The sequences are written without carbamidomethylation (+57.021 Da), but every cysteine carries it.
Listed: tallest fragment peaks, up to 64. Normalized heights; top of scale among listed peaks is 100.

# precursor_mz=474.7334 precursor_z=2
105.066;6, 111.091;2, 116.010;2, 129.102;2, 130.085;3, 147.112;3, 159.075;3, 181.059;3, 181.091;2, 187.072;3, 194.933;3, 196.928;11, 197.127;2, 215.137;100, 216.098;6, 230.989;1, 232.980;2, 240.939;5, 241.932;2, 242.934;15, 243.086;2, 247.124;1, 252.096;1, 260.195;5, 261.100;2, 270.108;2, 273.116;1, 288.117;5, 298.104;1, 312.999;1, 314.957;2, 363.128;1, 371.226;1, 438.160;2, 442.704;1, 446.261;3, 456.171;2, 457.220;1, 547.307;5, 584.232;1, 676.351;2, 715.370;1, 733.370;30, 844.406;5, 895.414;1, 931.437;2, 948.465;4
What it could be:
1. SQGETGEIK | 99%
Molecular formula: C38H65N11O17; Monoisotopic mass: 947.4560 Da; Precursor mass error: -3.9 ppm; Share of listed intensity explained: 30%; Bonds covered: 6 of 8; Observed mass: 947.452 Da
Matched peaks:
y1: 147.112
y2: 260.195
y4: 446.261
y5: 547.307
y6: 676.351
y7: 733.370
b2: 216.098
b3: 273.116
y1-H2O: 129.102
y1-NH3: 130.085
y3-H2O: 371.226
y7-H2O: 715.370
y8-NH3: 844.406
parent: 948.465
int. GET-H2O: 270.108
int. GET: 288.117

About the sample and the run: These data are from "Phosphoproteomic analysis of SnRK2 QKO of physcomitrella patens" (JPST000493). Experimental condition: organism: Physcomitrella patens. Proteins were proteolysed with trypsin. MS instrument: TripleTOF 5600.